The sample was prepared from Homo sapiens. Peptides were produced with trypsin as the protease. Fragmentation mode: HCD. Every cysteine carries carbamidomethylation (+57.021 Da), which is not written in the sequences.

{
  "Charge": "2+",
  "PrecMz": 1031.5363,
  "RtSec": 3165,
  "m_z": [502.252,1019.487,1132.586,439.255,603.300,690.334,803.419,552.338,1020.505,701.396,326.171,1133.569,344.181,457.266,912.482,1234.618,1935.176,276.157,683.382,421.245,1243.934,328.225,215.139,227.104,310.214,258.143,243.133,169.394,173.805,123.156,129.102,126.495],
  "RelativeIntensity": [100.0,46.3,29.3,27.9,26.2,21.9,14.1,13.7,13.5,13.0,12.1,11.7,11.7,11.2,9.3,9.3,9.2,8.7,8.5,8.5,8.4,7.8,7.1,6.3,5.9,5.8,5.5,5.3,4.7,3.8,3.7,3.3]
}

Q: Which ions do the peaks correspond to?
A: y1-H2O (129.102); a2 (215.139); internal PE (227.104); b2 (243.133); y2-H2O (258.143); y2 (276.157); internal ITL-H2O (310.214); b3-H2O (326.171); internal ITL (328.225); b3 (344.181); b4-H2O (439.255); b4 (457.266); y4 (502.252); b5-H2O (552.338); y5 (603.300); b6-H2O (683.382); y6 (690.334); b6 (701.396); y7 (803.419); b8-H2O (912.482); y9 (1019.487); y10 (1132.586)

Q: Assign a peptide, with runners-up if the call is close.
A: EITLLMQTLN[+0.9840]TLSTPEEK [very high]

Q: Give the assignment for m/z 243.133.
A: m/z 243.133 corresponds to b2, i.e. the first 2 residues (EI), charge 1+.

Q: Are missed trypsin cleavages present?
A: No missed sites.